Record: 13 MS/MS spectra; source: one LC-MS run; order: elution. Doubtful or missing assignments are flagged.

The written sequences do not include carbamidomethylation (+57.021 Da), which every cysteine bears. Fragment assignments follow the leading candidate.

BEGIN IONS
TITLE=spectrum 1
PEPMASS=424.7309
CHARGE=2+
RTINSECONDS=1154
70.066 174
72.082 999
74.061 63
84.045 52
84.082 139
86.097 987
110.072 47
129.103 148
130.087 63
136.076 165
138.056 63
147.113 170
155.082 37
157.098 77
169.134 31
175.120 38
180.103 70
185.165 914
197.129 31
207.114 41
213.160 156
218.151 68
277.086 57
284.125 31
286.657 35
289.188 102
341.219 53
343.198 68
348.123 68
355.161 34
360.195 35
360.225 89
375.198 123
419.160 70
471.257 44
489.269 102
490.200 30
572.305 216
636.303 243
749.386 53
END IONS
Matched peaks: y1+ at 147.11 | y2+ at 218.15 | y3+ at 289.19 | y4+ at 360.23 | y5+ at 489.27 | y6+ at 636.30 | y7+ at 749.39 | y7++ at 375.20 | b2+ at 213.16 | b3+ at 360.20 | y1-H2O+ at 129.10 | y1-NH3+ at 130.09 | y4-NH3+ at 343.20 | y5-H2O+ at 471.26 | y6-CH4SO+ at 572.31 | a2+ at 185.17 | internal M[Oxidation]E at 277.09 | internal M[Oxidation]EA at 348.12 | internal M[Oxidation]EAA at 419.16 | immonium V at 72.08 | immonium E-H2O at 84.05 | immonium K-NH3 at 84.08 | immonium L/I at 86.10
Peptide: VIM[Oxidation]EAAAK
Match probability: 0.99
Could also be: none

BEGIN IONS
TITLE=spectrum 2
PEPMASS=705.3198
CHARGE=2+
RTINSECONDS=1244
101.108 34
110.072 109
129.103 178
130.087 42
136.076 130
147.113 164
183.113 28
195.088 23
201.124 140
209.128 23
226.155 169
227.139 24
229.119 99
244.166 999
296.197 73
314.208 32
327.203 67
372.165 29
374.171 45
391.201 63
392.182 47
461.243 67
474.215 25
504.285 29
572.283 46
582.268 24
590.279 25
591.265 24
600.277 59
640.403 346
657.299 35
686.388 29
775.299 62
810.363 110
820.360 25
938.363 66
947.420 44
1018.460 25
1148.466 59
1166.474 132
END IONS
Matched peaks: y1+ at 147.11 | y2+ at 244.17 | y6+ at 590.28 | y8+ at 810.36 | y9+ at 947.42 | y9++ at 474.22 | y10+ at 1018.46 | y11++ at 591.27 | b2+ at 229.12 | b3+ at 392.18 | b5+ at 600.28 | b6+ at 657.30 | b7+ at 820.36 | b11+ at 1166.47 | y1-H2O+ at 129.10 | y1-NH3+ at 130.09 | y2-H2O+ at 226.16 | y2-NH3+ at 227.14 | b3-H2O+ at 374.17 | b5-H2O+ at 582.27 | b11-H2O+ at 1148.47 | a2+ at 201.12 | a5+ at 572.28 | internal HG at 195.09 | internal YAH at 372.17 | immonium K at 101.11 | immonium H at 110.07 | immonium Y at 136.08
Peptide: EVYAHGYSSGDPK
Match probability: 0.99
Could also be: none

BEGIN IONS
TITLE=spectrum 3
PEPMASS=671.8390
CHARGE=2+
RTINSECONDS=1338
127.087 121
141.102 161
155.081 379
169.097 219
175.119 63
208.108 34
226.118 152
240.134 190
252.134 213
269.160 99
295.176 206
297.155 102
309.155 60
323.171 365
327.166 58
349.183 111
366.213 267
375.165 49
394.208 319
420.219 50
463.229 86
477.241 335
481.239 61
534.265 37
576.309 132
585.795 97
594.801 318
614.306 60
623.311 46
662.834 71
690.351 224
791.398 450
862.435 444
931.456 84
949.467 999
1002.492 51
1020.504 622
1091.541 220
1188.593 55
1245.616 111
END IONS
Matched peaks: y1+ at 175.12 | y3+ at 349.18 | y4+ at 477.24 | b7-H2O+ at 623.31 | precursor-H2O++ at 662.83
Peptide: QVASSPAQPQSSR
Match probability: 0.65
Could also be: none

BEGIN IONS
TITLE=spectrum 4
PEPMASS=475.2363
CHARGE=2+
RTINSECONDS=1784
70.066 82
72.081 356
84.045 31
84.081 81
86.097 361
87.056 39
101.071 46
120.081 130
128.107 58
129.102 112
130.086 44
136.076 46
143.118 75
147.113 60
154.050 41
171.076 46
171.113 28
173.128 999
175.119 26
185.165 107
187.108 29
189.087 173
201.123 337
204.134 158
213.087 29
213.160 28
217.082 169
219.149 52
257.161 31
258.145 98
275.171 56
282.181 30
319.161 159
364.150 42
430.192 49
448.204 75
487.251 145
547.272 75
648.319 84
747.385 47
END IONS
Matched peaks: y1+ at 147.11 | y2+ at 275.17 | y4+ at 487.25 | b2+ at 217.08 | b3+ at 364.15 | y1-H2O+ at 129.10 | y1-NH3+ at 130.09 | y2-H2O+ at 257.16 | y2-NH3+ at 258.15 | a2+ at 189.09 | immonium P at 70.07 | immonium V at 72.08 | immonium E-H2O at 84.05 | immonium K-NH3 at 84.08 | immonium Q at 101.07 | immonium F at 120.08
Peptide: SEFVPDQK
Match probability: 0.99
Could also be: none
Probably co-isolated: SIVTVEDGK/2 at m/z 474.26, with b2+ at 201.12 | y2+ at 204.13 | y3+ at 319.16 | y4+ at 448.20 | y5+ at 547.27 | y6+ at 648.32 | y7+ at 747.39

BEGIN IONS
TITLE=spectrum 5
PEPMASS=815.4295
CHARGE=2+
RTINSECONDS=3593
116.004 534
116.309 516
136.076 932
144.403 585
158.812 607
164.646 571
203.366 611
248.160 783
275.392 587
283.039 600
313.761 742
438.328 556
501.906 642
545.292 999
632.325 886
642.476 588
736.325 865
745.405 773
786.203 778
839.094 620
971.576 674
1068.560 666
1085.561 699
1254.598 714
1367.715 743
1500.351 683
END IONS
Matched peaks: y2+ at 248.16 | y5+ at 545.29 | y6+ at 632.33 | y7+ at 745.41 | y10+ at 1068.56 | y13+ at 1367.72 | b10+ at 1085.56 | immonium Y at 136.08
Peptide: VYGIESHVLSPAETK
Match probability: 0.90
Could also be: none

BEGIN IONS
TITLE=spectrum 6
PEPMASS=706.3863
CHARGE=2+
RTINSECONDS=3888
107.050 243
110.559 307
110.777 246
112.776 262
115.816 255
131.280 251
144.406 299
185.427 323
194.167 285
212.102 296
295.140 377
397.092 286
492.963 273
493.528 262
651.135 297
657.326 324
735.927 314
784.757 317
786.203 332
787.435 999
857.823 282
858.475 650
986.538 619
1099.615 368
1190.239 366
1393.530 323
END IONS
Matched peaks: y8+ at 787.44 | y9+ at 858.48 | y10+ at 986.54 | y11+ at 1099.62 | b2+ at 212.10 | b3-H2O+ at 295.14
Peptide: NPTLQAGGINIASR
Match probability: 0.90
Could also be: none

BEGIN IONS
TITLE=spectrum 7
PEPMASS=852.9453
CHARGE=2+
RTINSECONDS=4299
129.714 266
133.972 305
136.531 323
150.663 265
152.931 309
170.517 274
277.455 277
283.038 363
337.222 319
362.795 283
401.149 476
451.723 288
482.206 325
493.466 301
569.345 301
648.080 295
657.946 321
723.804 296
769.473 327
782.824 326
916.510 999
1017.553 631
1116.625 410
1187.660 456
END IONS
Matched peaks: y9+ at 916.51 | y10+ at 1017.55 | y11+ at 1116.63 | y12+ at 1187.66 | b4-H2O+ at 401.15
Peptide: EMGTVAVTPTGQSLSVK
Match probability: 0.90
Could also be: none

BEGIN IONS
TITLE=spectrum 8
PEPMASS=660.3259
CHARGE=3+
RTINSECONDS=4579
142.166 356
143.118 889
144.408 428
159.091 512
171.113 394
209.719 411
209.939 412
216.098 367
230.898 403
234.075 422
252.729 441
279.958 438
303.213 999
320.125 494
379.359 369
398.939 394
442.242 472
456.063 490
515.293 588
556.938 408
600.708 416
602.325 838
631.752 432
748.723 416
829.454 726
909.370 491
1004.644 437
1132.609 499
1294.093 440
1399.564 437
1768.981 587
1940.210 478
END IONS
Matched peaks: y2+ at 303.21 | y4+ at 515.29 | y5+ at 602.33 | y7+ at 829.45 | b2+ at 171.11 | a2+ at 143.12 | internal DGF at 320.13
Peptide: VAADGFMSSNGINISPDKR
Match probability: 0.90
Could also be: none

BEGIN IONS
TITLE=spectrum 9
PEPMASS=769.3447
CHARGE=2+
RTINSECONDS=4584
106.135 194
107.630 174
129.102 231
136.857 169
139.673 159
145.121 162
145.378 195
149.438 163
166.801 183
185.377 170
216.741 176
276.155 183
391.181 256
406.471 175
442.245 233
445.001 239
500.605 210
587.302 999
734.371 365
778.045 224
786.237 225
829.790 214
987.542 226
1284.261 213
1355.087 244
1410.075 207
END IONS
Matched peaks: y2+ at 276.16 | y3+ at 391.18 | y5+ at 587.30 | y6+ at 734.37 | y1-H2O+ at 129.10
Peptide: ADQDTCLFPVDEK
Match probability: 0.90
Could also be: none

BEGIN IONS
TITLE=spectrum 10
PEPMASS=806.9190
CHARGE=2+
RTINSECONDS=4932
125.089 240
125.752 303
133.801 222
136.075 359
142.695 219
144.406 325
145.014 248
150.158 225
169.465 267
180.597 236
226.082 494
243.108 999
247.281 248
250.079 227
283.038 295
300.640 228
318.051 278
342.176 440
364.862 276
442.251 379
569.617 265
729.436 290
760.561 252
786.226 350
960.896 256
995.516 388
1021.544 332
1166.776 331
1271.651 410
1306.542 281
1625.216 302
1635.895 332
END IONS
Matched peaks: y9+ at 995.52 | y11+ at 1271.65 | b2+ at 243.11 | b3+ at 342.18 | b2-NH3+ at 226.08 | immonium Y at 136.08
Peptide: NQVYLSYNNVSALK
Match probability: 0.60
Could also be: none

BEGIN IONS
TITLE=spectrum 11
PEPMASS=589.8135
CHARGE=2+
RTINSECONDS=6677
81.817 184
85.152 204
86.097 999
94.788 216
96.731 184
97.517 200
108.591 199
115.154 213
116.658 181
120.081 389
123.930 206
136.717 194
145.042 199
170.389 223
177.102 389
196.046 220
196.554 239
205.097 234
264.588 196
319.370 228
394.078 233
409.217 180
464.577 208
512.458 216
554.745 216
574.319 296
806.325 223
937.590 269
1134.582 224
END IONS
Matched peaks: y5+ at 574.32 | b2+ at 205.10 | a2+ at 177.10 | immonium L/I at 86.10 | immonium F at 120.08
Peptide: GFITWLNAEK
Match probability: 0.60
Could also be: none

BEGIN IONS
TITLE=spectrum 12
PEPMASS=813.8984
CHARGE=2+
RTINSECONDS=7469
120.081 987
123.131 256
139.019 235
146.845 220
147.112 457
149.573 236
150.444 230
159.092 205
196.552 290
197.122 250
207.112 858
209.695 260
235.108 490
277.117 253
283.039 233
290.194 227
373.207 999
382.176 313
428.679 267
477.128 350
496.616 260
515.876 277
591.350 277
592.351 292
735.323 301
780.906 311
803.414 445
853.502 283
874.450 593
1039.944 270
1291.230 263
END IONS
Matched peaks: y1+ at 147.11 | y3+ at 373.21 | y7+ at 803.41 | y8+ at 874.45 | b2+ at 235.11 | b3+ at 382.18 | a2+ at 207.11 | internal FE at 277.12 | immonium F at 120.08
Peptide: SFFEELATESIPEK
Match probability: 0.90
Could also be: none

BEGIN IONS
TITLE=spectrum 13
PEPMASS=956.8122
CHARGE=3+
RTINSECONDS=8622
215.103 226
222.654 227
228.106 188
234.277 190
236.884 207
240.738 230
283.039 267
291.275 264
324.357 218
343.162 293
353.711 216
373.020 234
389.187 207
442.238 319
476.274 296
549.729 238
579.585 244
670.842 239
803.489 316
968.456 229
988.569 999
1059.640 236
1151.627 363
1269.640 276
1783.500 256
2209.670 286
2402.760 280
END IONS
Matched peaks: y4+ at 476.27 | y7+ at 803.49 | y9+ at 988.57 | y10+ at 1151.63 | b2+ at 215.10 | b3+ at 343.16
Peptide: DVQTTNPIENNGLYSAYGQLTLSLEK
Match probability: 0.60
Could also be: none

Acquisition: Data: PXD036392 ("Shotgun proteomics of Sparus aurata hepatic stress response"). The specimen is from Sparus aurata. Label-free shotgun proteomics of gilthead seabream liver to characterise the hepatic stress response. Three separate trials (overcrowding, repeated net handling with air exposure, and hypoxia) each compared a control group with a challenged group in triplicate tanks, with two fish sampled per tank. Protein cleavage by trypsin. Instrument | Q Exactive.